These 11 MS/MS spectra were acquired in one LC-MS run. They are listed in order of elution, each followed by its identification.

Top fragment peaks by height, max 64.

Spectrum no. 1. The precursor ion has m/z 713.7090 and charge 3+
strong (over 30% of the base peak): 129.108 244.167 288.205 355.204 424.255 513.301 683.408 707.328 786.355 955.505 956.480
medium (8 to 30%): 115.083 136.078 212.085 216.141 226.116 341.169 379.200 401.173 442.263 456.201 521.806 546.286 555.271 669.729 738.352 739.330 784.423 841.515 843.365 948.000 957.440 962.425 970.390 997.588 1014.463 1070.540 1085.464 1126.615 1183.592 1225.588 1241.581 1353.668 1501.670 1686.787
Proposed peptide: KVPKDDVSSGGGGGGGTAVAPTPK (confidence 90%)
Modifications: none; Molecular formula: C90H151N27O33; Monoisotopic mass: 2138.0968 Da; Precursor mass error: +3.9 ppm; Organism: Cyprinus carpio
Fragment assignments:
| m/z | ion |
|---|---|
| 244.167 | y2 |
| 424.255 | y4-18 |
| 442.263 | y4 |
| 513.301 | y5 |
| 555.271 | internal-PKDDV |
| 683.408 | y7 |
| 955.505 | y11 |
| 956.480 | y22^2 |
| 1070.540 | b11 |
| 1183.592 | y15 |
| 1686.787 | y20 |

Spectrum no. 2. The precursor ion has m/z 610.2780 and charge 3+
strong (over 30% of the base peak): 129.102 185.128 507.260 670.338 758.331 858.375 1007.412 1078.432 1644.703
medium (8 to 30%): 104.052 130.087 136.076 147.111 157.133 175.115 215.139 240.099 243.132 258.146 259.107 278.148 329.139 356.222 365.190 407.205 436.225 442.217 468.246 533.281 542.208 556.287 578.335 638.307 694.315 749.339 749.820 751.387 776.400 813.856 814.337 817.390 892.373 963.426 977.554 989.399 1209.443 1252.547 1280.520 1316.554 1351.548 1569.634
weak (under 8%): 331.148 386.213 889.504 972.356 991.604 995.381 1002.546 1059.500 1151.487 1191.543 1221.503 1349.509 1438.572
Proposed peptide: LAEQAERYDDMAASMK (confidence 90%)
Modifications: none; Molecular formula: C75H121N21O28S2; Monoisotopic mass: 1827.8131 Da; Precursor mass error: -0.5 ppm
Fragment assignments:
| m/z | ion |
|---|---|
| 104.052 | Imm-M |
| 129.102 | y1-18 |
| 130.087 | y1-17 |
| 136.076 | Imm-Y |
| 147.111 | y1 |
| 157.133 | a2 |
| 185.128 | b2 |
| 278.148 | y2 |
| 365.190 | y3 |
| 436.225 | y4 |
| 507.260 | y5 |
| 638.307 | y6 |
| 694.315 | y12^2 |
| 749.339 | y13-18^2 |
| 749.820 | y13-17^2 |
| 758.331 | y13^2 |
| 813.856 | y14-18^2 |
| 814.337 | y14-17^2 |
| 858.375 | y15^2 |
| 1191.543 | b10 |
| 1316.554 | y11 |
| 1644.703 | y14 |

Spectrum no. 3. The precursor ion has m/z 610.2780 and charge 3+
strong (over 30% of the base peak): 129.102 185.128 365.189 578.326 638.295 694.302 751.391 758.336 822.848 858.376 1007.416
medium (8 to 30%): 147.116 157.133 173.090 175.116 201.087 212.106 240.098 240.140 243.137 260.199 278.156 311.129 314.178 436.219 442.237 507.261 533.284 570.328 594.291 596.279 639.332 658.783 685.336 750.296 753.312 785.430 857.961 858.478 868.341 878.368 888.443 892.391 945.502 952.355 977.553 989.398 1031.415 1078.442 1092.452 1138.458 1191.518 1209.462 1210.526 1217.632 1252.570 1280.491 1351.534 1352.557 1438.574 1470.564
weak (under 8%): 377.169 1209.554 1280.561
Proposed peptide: LAEQAERYDDMAASMK (confidence 95%)
Modifications: none; Molecular formula: C75H121N21O28S2; Monoisotopic mass: 1827.8131 Da; Precursor mass error: -0.5 ppm
Fragment assignments:
| m/z | ion |
|---|---|
| 129.102 | y1-18 |
| 147.116 | y1 |
| 157.133 | a2 |
| 173.090 | internal-AE-28 |
| 185.128 | b2 |
| 201.087 | internal-AE |
| 278.156 | y2 |
| 365.189 | y3 |
| 377.169 | y7^2 |
| 436.219 | y4 |
| 442.237 | b4 |
| 507.261 | y5 |
| 638.295 | y6 |
| 658.783 | y11^2 |
| 694.302 | y12^2 |
| 758.336 | y13^2 |
| 822.848 | y14^2 |
| 858.376 | y15^2 |
| 868.341 | y8 |
| 1031.415 | y9 |
| 1191.518 | b10 |

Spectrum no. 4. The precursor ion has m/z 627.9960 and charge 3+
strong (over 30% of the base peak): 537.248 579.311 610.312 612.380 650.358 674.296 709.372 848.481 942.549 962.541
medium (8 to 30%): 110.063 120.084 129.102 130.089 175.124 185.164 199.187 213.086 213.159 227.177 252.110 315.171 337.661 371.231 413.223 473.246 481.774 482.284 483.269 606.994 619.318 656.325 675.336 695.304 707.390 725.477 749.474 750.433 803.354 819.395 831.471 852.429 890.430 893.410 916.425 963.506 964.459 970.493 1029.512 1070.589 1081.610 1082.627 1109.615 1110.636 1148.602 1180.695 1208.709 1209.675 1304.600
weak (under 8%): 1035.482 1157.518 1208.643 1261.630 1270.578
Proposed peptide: APIRPDVVNFVHTNM[+15.9949]R (confidence 90%)
Modifications: oxidation on M15; Molecular formula: C82H132N26O23S; Monoisotopic mass: 1880.9679 Da; Precursor mass error: -0.9 ppm
Fragment assignments:
| m/z | ion |
|---|---|
| 337.661 | y5^2 |
| 473.246 | y4-64 |
| 481.774 | b9^2 |
| 537.248 | y4 |
| 650.358 | b6 |
| 674.296 | y5 |
| 709.372 | y6-64 |
| 831.471 | b8-17 |
| 962.541 | b9 |
| 1081.610 | a10 |
| 1109.615 | b10 |

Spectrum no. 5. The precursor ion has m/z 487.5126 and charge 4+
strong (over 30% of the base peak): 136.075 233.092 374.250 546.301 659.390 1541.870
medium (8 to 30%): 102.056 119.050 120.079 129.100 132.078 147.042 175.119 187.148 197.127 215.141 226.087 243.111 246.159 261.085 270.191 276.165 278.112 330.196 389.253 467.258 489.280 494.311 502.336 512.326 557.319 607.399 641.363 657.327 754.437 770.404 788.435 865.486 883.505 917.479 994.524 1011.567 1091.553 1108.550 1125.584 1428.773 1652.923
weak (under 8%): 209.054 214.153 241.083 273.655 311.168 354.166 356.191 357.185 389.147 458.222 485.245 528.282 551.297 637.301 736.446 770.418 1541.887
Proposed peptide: YNQLLRIEEELGDKAR (confidence 99%)
Modifications: none; Molecular formula: C84H139N25O28; Monoisotopic mass: 1946.0221 Da; Precursor mass error: -0.4 ppm
Fragment assignments:
| m/z | ion |
|---|---|
| 102.056 | Imm-E |
| 136.075 | Imm-Y |
| 175.119 | y1 |
| 243.111 | internal-NQ |
| 246.159 | y2 |
| 261.085 | b2-17 |
| 270.191 | internal-LR |
| 273.655 | y5^2 |
| 278.112 | b2 |
| 330.196 | y6^2 |
| 374.250 | y3 |
| 389.147 | b3-17 |
| 489.280 | y4 |
| 528.282 | y5-18 |
| 546.301 | y5 |
| 557.319 | y14^3 |
| 641.363 | y6-18 |
| 659.390 | y6 |
| 770.418 | b6-18 |
| 788.435 | b6 |
| 883.505 | b7-18 |
| 917.479 | y8 |
| 1428.773 | y12 |
| 1541.870 | y13 |
| 1652.923 | y14-17 |

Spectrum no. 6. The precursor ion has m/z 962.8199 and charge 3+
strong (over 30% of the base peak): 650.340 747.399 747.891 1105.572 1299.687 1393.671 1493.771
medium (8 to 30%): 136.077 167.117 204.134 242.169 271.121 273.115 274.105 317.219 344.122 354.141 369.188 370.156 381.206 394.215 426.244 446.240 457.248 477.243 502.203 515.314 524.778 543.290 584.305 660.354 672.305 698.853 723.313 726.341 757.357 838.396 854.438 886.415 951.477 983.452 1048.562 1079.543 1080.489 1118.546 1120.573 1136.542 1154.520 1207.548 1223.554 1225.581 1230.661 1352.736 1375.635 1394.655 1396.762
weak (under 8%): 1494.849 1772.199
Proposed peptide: TGPVASASGGAPSGGAPAPPPPGPPPPPMDLGK (confidence 90%)
Modifications: none; Molecular formula: C128H200N34O40S; Monoisotopic mass: 2885.4382 Da; Precursor mass error: -0.1 ppm; Organism: Cyprinus carpio
Fragment assignments:
| m/z | ion |
|---|---|
| 204.134 | y2 |
| 317.219 | y3 |
| 446.240 | internal-PPPPG |
| 524.778 | y10^2 |
| 543.290 | internal-PPPPGP |
| 584.305 | b7 |
| 650.340 | y13^2 |
| 747.399 | y15^2 |
| 838.396 | b11-18 |
| 854.438 | y8 |
| 1048.562 | y10 |
| 1105.572 | y11 |
| 1136.542 | b15-18 |
| 1225.581 | b16 |
| 1299.687 | y13 |
| 1393.671 | b18 |
| 1493.771 | y15 |

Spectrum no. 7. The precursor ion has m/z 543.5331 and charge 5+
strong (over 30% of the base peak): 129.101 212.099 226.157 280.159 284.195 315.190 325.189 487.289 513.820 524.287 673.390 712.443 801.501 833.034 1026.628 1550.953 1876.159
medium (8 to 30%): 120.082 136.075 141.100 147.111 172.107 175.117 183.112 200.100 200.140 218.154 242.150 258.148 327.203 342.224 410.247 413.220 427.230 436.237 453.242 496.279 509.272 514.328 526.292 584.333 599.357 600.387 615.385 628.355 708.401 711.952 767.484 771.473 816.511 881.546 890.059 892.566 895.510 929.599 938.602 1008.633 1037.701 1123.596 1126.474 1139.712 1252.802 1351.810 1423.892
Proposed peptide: VTIAQGGVLPNIQAVLLPKKTEKPAK (confidence 90%)
Modifications: none; Molecular formula: C124H217N33O34; Monoisotopic mass: 2712.6266 Da; Precursor mass error: +0.9 ppm
Fragment assignments:
| m/z | ion |
|---|---|
| 129.101 | y1-18 |
| 147.111 | y1 |
| 183.112 | b2-18 |
| 200.140 | y2-18 |
| 218.154 | y2 |
| 284.195 | internal-AVL |
| 327.203 | internal-GGVL |
| 427.230 | internal-NIQA |
| 453.242 | internal-PNIQ |
| 487.289 | internal-KKTE |
| 496.279 | b5-17 |
| 513.820 | y9^2 |
| 673.390 | y6 |
| 708.401 | b8-18 |
| 711.952 | y13^2 |
| 767.484 | y14-17^2 |
| 1008.633 | y9-18 |
| 1026.628 | y9 |
| 1139.712 | y10 |
| 1252.802 | y11 |
| 1550.953 | y14 |

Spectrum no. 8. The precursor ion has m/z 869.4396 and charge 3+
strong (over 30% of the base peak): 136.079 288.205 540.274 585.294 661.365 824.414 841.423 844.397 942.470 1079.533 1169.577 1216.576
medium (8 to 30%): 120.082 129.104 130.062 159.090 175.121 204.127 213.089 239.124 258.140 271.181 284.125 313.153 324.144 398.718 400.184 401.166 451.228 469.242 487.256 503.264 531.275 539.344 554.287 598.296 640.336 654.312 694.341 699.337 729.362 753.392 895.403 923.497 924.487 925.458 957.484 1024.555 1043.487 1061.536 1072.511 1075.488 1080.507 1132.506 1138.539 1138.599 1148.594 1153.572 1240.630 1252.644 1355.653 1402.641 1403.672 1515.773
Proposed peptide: ADVDIKGPEIDVNAPDLDIEGPEGK (confidence 90%)
Modifications: none; Molecular formula: C112H180N28O43; Monoisotopic mass: 2605.2759 Da; Precursor mass error: +8.1 ppm
Fragment assignments:
| m/z | ion |
|---|---|
| 129.104 | y1-18 |
| 258.140 | a3 |
| 284.125 | internal-GPE |
| 398.718 | b8^2 |
| 400.184 | internal-DVNA |
| 401.166 | b4 |
| 469.242 | y5-18 |
| 487.256 | y5 |
| 585.294 | y11^2 |
| 841.423 | y16^2 |
| 844.397 | y8 |
| 925.458 | b9 |
| 957.484 | y9 |
| 1072.511 | y10 |
| 1080.507 | b21-17^2 |
| 1153.572 | b11 |
| 1169.577 | y11 |
| 1252.644 | b12 |

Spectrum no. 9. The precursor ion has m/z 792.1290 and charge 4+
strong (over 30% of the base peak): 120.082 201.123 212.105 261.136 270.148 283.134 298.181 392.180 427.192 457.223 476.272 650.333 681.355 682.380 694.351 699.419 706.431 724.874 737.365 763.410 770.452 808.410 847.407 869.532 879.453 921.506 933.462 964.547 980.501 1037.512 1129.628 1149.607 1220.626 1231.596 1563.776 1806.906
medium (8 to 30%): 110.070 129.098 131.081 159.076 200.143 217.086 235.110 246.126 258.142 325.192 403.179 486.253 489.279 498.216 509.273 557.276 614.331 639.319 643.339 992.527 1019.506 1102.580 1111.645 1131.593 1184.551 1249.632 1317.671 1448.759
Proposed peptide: DIKEKLC[+57.0215]YVALDFEQEM[+15.9949]GTAASSSSLEK (confidence 90%)
Modifications: carbamidomethylation on C7 and oxidation on M17; Molecular formula: C135H217N33O50S2; Monoisotopic mass: 3164.4893 Da; Precursor mass error: -0.8 ppm
Fragment assignments:
| m/z | ion |
|---|---|
| 120.082 | Imm-F |
| 201.123 | a2 |
| 258.142 | y2-18 |
| 476.272 | y4 |
| 486.253 | b4 |
| 650.333 | y6 |
| 724.874 | b12^2 |
| 737.365 | y7 |
| 808.410 | y8 |
| 879.453 | y9 |
| 980.501 | y10 |
| 1019.506 | y11-18 |
| 1037.512 | y11 |
| 1131.593 | b9-18 |
| 1149.607 | b9 |
| 1184.551 | y12 |
| 1220.626 | b10 |
| 1448.759 | b12 |

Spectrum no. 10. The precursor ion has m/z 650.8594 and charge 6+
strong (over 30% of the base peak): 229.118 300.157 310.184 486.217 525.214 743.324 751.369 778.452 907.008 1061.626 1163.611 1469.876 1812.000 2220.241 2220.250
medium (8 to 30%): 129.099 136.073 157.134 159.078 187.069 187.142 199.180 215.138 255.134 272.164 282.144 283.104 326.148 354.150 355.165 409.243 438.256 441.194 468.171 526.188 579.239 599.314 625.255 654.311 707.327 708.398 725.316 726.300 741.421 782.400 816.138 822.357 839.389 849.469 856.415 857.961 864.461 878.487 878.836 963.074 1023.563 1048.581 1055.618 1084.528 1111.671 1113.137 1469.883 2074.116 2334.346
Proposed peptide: EGNANGVTLLDALDAILPPSRPTDKPLRLPLQDVYK (confidence 90%)
Modifications: none; Molecular formula: C174H287N47O54; Monoisotopic mass: 3899.1157 Da; Precursor mass error: -0.7 ppm
Fragment assignments:
| m/z | ion |
|---|---|
| 136.073 | Imm-Y |
| 159.078 | a2 |
| 187.069 | b2 |
| 282.144 | internal-PPS |
| 283.104 | b3-18 |
| 300.157 | internal-LDA |
| 409.243 | y3 |
| 525.214 | b6-18 |
| 526.188 | b6-17 |
| 625.255 | b7-17 |
| 708.398 | y18^3 |
| 725.316 | b8-18 |
| 726.300 | b8-17 |
| 743.324 | b8 |
| 778.452 | y20^3 |
| 816.138 | y21^3 |
| 839.389 | b9-17 |
| 856.415 | b9 |
| 1084.528 | b11 |
| 1469.883 | y12 |
| 2220.250 | y19 |

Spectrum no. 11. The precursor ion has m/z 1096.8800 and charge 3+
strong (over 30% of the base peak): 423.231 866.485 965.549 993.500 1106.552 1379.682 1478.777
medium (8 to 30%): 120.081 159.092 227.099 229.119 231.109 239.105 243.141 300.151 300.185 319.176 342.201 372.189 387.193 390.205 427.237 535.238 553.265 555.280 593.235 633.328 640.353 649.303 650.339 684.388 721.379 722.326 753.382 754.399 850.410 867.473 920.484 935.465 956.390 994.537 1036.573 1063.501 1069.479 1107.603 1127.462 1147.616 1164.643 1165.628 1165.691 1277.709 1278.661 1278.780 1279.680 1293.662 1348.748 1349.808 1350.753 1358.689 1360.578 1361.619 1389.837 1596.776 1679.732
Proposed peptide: SFNKGDC[+57.0215]FILDLGETIVSWIGSQANIFEK (confidence 90%)
Modifications: carbamidomethylation on C7; Molecular formula: C149H226N36O46S; Monoisotopic mass: 3287.6173 Da; Precursor mass error: +0.3 ppm
Fragment assignments:
| m/z | ion |
|---|---|
| 120.081 | Imm-F |
| 159.092 | Imm-W |
| 342.201 | internal-ILD |
| 372.189 | internal-IFE-18 |
| 390.205 | internal-IFE |
| 423.231 | y3 |
| 535.238 | b9^2 |
| 633.328 | y5-17 |
| 649.303 | b6 |
| 650.339 | y5 |
| 721.379 | y6 |
| 956.390 | b8 |
| 993.500 | y9 |
| 1069.479 | b9 |
| 1379.682 | y12 |
| 1478.777 | y13 |

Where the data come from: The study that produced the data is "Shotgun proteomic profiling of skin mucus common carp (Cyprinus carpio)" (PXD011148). Taxon: Cyprinus carpio. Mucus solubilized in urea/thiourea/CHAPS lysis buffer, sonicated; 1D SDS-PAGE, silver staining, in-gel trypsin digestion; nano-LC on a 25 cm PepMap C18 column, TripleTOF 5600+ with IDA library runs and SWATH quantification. Experimental condition: material: skin mucus; treatment: Ichthyophthirius multifiliis exposure by cohabitation; time: 9 days post-exposure; group: exposed 9 days. Digestion: trypsin. The instrument was TripleTOF 5600.